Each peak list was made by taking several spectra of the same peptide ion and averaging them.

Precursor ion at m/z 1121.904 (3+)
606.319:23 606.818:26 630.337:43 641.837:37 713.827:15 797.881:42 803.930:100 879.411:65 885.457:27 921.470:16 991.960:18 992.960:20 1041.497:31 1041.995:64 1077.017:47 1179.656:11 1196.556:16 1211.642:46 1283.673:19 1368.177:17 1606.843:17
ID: RYEFPLQFDMPVAYPQVAPEIELPTLDGK, 0.90
Mods: none
Molecular formula: C157H235N35O45S
Calculated mass: 3362.6897 Da
Share of listed intensity explained: 86%
Residues the ladder does not order: R1-D9, M10-A13, P15-Q16, P19-L23, P24-K29
What each peak is:
ion	m/z
y(11)++	606.319
y(11)++ iso1	606.818
y(6)	630.337
y(12)++	641.837
b(13)++	797.881
y(15)++	803.930
b(14)++	879.411
y(16)++	885.457
b(16)++	991.960
b(17)++	1041.497
b(17)++ iso1	1041.995
b(18)++	1077.017
b(9)	1196.556
y(11)	1211.642
y(15)	1606.843

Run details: Derived from Zea mays. The technique used to fragment the peptides was CID.